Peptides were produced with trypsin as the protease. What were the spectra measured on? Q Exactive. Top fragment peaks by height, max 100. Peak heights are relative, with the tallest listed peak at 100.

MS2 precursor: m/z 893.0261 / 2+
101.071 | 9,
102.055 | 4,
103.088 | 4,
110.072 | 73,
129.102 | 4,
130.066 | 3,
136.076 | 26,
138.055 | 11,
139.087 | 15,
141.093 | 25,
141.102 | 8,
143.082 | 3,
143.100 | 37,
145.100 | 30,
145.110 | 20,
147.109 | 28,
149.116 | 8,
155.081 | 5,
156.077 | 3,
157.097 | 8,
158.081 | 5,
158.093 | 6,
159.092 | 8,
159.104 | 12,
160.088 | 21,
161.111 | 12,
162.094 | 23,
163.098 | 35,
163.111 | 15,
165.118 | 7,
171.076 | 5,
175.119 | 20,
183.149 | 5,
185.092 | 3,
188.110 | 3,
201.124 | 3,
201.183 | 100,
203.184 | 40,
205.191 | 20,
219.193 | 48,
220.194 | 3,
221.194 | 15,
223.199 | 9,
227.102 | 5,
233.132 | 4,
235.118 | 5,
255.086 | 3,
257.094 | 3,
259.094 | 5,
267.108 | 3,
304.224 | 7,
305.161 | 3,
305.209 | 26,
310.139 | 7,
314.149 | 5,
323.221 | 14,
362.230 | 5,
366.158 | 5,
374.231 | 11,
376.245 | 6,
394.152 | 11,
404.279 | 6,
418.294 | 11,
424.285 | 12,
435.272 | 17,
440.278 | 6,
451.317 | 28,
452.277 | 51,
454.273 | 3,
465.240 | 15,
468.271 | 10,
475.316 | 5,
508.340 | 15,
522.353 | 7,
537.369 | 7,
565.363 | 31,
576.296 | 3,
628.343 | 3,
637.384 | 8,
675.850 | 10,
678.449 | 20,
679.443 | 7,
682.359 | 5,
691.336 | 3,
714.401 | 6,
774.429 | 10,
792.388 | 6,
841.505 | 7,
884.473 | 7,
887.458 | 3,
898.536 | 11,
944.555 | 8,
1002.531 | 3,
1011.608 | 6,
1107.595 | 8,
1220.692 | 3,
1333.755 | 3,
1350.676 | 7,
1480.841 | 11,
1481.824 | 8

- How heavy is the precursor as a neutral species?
  Computed: 1784.038 Da. Method: (m/z − 1.00728) × 2.

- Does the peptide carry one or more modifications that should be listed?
  Yes, modified as follows: an iTRAQ 8-plex tag on the N-terminus and an iTRAQ 8-plex tag on K10.

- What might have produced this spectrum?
  (+304.21)-FLLYGLHEGK(+304.21) [0.99]

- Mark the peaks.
  110.072: imm H
452.277: b1
565.363: b2
451.317: y1
305.209: whole tag
136.076: imm Y
678.449: b3
508.340: y2
424.285: a1
898.536: b5
774.429: y4
637.384: y3
944.555: y6
1107.595: y7
537.369: a2
841.505: b4
1011.608: b6
102.055: imm E
1333.755: y9
1220.692: y8